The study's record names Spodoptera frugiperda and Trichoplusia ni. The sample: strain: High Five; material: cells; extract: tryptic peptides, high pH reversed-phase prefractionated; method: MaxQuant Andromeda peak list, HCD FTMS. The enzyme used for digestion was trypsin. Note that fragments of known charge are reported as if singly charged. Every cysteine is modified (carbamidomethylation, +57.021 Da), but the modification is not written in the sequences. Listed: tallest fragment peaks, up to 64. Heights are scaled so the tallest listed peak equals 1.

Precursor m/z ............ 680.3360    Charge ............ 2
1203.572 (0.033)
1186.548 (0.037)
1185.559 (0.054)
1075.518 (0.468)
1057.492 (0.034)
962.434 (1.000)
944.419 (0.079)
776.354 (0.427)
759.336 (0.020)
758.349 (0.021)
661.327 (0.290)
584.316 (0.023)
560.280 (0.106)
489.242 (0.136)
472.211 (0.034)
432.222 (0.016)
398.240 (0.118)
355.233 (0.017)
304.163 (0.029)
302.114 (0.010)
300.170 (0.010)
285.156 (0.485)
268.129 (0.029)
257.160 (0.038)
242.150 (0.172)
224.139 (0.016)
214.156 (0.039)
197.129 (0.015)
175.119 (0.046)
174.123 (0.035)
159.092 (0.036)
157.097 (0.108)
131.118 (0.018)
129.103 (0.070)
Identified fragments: 962.434 = y8, 285.156 = b2, 1075.518 = y9, 776.354 = y7, 661.327 = y6, 242.150 = internal QI, 489.242 = y4, 398.240 = b3, 157.097 = b1, 560.280 = y5, 944.419 = y8-H2O, 129.103 = a1, 1185.559 = b10, 175.119 = y1, 214.156 = internal QI-CO, 257.160 = a2, 1186.548 = y10-NH3, 159.092 = immonium W, 472.211 = y4-NH3, 1203.572 = y10, 304.163 = y2, 268.129 = b2-NH3, 584.316 = b4, 758.349 = y7-H2O, 432.222 = y3, 302.114 = internal WD, 300.170 = internal IW
Best candidate: [Carbamyl]-LQIWDTAGQER
Reliability: 60%
Close rivals: [Carbamyl]-LQLWDTAGQER 25%
These differ only by I and L, which have the same mass.
Neutral mass: 1358.657 Da